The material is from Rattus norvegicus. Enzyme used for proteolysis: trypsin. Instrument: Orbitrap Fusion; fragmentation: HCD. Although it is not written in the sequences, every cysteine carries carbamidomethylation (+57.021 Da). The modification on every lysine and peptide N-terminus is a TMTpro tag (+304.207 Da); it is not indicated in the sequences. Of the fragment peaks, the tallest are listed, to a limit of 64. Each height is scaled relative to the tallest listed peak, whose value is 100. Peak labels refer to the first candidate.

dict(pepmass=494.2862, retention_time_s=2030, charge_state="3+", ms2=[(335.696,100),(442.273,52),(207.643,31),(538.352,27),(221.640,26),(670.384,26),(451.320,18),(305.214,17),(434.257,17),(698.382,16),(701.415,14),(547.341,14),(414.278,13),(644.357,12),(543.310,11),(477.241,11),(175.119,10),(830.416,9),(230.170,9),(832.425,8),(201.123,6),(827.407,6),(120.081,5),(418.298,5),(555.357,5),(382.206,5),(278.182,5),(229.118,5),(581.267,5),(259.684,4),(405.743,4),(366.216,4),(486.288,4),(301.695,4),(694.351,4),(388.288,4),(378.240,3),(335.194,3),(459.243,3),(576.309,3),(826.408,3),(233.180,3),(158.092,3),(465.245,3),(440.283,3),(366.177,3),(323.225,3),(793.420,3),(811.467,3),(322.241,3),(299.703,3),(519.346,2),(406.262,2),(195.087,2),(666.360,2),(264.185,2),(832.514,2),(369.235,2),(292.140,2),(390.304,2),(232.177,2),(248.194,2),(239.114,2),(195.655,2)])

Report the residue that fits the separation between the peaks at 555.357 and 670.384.
A difference of 115.027 is observed; it matches aspartate (D), residue mass 115.027.

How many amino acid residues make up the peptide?
It contains 7 residues.

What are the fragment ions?
m/z 335.70: b3++
m/z 442.27: b1
m/z 538.35: y2
m/z 221.64: b1++
m/z 670.38: b3
m/z 451.32: y1
m/z 305.21: intact tag
m/z 698.38: y3
m/z 414.28: a1
m/z 201.12: internal-LD-CO
m/z 555.36: b2
m/z 278.18: b2++
m/z 229.12: internal-LD
m/z 811.47: y4

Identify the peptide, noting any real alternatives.
HLDICSK
Probability: 98%

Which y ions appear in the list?
y1, y2, y3 and y4.